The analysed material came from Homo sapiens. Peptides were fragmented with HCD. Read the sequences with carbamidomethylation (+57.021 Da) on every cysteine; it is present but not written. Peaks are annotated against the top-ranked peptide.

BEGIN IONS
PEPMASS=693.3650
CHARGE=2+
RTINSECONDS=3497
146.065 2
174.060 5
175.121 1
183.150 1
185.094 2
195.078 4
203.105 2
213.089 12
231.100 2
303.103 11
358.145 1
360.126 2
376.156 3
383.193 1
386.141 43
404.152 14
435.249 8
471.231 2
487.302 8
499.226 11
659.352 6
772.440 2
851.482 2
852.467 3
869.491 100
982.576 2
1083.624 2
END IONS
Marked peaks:
175.121 → y1 +R
487.302 → y4 +LQA
659.352 → y6 +GD
772.440 → y7 +L
869.491 → y8 +P
435.249 → y8 2+
982.576 → y9 +I
1083.624 → y10 +T
174.060 → b1 +[+42.0106]-M
303.103 → b2 +E
404.152 → b3 +T
851.482 → y8-H2O
852.467 → y8-NH3
386.141 → b3-H2O
499.226 → b4-H2O
146.065 → a1
376.156 → a3
203.105 → internal-ET-CO
213.089 → internal-ET-H2O
231.100 → internal-ET
383.193 → internal-PLGD
Candidates:
1. [+42.0106]-METIPLGDLQAR: 99%
Mods: acetylation on the N-terminus | Formula: C59H100N16O20S | Monoisotopic mass: 1384.7021 Da | Precursor error: +9.7 ppm | Backbone bonds with an ion: 8 of 11 | Protein's organism: Homo sapiens